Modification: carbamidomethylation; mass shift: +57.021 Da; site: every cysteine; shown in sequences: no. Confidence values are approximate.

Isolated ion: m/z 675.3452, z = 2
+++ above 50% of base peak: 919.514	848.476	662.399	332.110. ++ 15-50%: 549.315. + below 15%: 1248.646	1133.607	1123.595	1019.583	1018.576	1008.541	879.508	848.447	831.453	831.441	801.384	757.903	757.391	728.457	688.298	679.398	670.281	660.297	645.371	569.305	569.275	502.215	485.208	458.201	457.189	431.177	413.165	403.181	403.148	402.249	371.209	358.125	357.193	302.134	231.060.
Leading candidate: TDDVAWLFNLR
Assignment confidence: 0.99
Precursor error: -1.3 ppm; Intensity explained: 86%; Backbone bonds with an ion: 8 of 10; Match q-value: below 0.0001; Observed mass: 1348.676 Da; Order taken from the database: N9-R11
Identified fragments: 231.06 [int(DD)]; 332.11 [b3]; 357.19 [int(VAW)]; 371.21 [int(AWL)]; 402.25 [y3]; 403.18 [a4]; 413.17 [b4-H2O]; 431.18 [b4]; 502.22 [b5]; 549.32 [y4]; 645.37 [y5-NH3]; 660.30 [a6]; 662.40 [y5]; 670.28 [b6-H2O]; 688.30 [b6]; 801.38 [b7]; 831.45 [y6-NH3]; 848.48 [y6]; 919.51 [y7]; 1018.58 [y8]; 1133.61 [y9]; 1248.65 [y10]

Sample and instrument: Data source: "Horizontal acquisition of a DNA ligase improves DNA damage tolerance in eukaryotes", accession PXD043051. Organism(s): Adineta vaga. The sample: material: whole animal soluble protein extract. Proteins were proteolysed with trypsin. Mass spectrometer used: timsTOF Pro.